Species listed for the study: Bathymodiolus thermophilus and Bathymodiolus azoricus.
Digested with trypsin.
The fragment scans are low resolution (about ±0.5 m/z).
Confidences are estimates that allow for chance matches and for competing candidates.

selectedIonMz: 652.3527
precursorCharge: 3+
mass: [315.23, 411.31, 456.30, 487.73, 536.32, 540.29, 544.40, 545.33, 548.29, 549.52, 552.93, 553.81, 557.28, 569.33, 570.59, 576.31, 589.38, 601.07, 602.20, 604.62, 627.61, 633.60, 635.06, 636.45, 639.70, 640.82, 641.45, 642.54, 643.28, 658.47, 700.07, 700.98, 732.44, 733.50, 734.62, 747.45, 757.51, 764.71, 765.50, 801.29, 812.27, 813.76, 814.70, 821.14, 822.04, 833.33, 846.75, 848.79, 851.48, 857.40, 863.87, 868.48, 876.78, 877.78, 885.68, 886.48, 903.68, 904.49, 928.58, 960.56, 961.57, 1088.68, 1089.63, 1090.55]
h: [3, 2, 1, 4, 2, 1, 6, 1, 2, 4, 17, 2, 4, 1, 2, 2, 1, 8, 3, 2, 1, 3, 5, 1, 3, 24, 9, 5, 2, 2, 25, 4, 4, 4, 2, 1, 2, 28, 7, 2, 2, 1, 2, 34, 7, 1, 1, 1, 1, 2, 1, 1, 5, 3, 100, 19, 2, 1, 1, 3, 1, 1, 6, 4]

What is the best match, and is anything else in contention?
1. GQELEVVILNIDAEKER	99%

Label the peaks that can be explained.
885.68 (y15^2+) | 821.14 (y14^2+) | 764.71 (y13^2+) | 700.07 (y12^2+) | 641.45 (y11-H2O^2+) | 601.07 (y10^2+) | 557.28 (b5) | 487.73 (y8^2+) | 315.23 (b3) | 548.29 (b10^2+)